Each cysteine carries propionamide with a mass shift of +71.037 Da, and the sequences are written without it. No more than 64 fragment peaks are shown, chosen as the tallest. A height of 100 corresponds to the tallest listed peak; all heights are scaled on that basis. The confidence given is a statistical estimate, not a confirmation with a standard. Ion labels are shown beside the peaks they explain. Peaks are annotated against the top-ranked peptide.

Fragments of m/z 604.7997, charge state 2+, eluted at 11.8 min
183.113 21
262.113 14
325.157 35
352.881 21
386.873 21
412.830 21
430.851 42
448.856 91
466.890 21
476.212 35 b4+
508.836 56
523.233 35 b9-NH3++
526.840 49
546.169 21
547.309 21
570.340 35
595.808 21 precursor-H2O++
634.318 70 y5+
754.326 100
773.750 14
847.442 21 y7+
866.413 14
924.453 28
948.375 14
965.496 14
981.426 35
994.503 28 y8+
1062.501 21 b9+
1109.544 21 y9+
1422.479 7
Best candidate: VDFNVPM[+15.9949]KDK, probability 99%
Elemental formula: C53H85N13O17S; Monoisotopic mass: 1207.5907 Da; Intensity explained: 27%; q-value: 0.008; Protein's organism: Dicentrarchus labrax; Stretches of unproven order: P6-D9

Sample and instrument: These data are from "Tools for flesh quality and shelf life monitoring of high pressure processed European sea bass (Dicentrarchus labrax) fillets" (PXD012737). Taxon: Dicentrarchus labrax. Experimental condition: run type: pooled QC. Digest: trypsin. Measured on TripleTOF 5600.